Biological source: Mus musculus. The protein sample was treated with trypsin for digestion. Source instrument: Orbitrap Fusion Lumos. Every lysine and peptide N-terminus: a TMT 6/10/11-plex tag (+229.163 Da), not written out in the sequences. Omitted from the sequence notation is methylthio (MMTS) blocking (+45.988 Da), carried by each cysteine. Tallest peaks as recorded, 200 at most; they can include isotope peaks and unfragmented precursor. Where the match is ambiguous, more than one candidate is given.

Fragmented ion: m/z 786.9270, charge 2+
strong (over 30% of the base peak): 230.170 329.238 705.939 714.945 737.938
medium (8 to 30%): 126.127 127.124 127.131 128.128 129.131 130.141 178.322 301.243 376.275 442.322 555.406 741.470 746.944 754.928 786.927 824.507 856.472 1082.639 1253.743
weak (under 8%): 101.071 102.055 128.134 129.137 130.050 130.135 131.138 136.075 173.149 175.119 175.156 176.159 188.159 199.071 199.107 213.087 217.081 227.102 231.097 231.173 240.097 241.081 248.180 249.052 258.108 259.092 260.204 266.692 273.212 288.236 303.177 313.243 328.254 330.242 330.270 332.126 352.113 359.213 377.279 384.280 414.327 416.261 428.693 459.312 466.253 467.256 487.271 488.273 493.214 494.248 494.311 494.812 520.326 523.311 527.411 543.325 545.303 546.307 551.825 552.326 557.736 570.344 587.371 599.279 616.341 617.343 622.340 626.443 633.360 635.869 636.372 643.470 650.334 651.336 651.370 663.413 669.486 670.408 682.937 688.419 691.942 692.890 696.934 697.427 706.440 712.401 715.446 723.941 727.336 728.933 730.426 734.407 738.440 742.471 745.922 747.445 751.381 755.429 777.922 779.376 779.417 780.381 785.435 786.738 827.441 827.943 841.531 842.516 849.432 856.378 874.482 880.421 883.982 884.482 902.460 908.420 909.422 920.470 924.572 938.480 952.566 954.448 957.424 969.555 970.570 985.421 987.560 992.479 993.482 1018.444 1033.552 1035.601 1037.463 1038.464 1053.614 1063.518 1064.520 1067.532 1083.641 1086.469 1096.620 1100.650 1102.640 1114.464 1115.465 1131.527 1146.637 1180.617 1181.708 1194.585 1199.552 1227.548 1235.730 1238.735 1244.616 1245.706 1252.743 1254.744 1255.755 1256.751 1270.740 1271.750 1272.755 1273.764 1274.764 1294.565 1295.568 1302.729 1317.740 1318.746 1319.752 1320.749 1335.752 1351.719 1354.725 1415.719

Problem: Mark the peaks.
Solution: 376.28 (y1); 523.31 (y2); 651.37 (y3); 1018.44 (y6); 1131.53 (y7); 1244.62 (y8); 329.24 (b1); 442.32 (b2); 555.41 (b3); 626.44 (b4); 741.47 (b5); 459.31 (y2-64); 587.37 (y3-64); 633.36 (y3-18); 734.41 (y4-98); 849.43 (y5-98); 920.47 (y6-98); 954.45 (y6-64); 1033.55 (y7-98); 1067.53 (y7-64); 1146.64 (y8-98); 1180.62 (y8-64); 824.51 (b6-98); 952.57 (b7-98); 301.24 (a1); 414.33 (a2); 527.41 (a3); 737.94 (p-98(2+)); 754.93 (p-64(2+)); 777.92 (p-18(2+)); 786.93 (p(2+)); 101.07 (imm Q); 230.17 (intact tag); 126.13 (reporter ion); 127.12 (reporter ion); 127.13 (reporter ion); 128.13 (reporter ion); 128.13 (reporter ion); 129.13 (reporter ion); 129.14 (reporter ion); 130.14 (reporter ion); 130.14 (reporter ion); 131.14 (reporter ion); 231.17 (intact tag iso1); 330.24 (b1 iso1); 377.28 (y1 iso1); 738.44 (p-98(2+) iso1); 742.47 (b5 iso1); 755.43 (p-64(2+) iso1)

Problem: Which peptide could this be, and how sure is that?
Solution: VLIADT(ph)QM(ox)K
ID confidence: secure

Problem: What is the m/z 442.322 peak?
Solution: m/z 442.322 = b2; the first 2 residues (VL), charge 1+.